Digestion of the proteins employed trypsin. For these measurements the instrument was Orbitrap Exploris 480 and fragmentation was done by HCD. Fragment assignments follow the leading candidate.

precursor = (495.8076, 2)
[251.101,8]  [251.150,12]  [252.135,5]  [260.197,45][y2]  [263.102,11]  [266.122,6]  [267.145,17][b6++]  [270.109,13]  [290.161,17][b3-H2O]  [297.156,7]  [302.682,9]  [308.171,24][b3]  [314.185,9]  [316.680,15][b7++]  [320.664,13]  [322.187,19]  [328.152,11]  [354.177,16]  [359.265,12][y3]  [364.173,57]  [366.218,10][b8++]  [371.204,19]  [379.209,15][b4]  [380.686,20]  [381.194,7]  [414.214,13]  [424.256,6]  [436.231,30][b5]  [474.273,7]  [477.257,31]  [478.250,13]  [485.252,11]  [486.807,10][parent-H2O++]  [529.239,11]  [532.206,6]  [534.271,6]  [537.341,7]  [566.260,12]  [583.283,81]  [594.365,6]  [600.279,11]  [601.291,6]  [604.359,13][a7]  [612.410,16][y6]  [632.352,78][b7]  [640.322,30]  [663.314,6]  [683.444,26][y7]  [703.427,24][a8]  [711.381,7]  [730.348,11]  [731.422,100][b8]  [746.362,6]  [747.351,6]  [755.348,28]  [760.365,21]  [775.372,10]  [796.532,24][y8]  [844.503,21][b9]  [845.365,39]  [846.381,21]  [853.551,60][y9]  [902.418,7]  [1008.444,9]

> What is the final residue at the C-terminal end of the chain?
K (lysine).

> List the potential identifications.
HGLAGPVVIK (0.99)

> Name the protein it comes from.
Serine/threonine kinase family protein (MXAN_4371, Q1D479), residues 57 to 66.

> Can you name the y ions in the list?
y2, y3, y6, y7, y8 and y9.

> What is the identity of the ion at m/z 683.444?
m/z 683.444 is assigned as y7, that is, the last 7 residues (AGPVVIK), charge 1+.

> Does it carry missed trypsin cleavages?
No site was missed.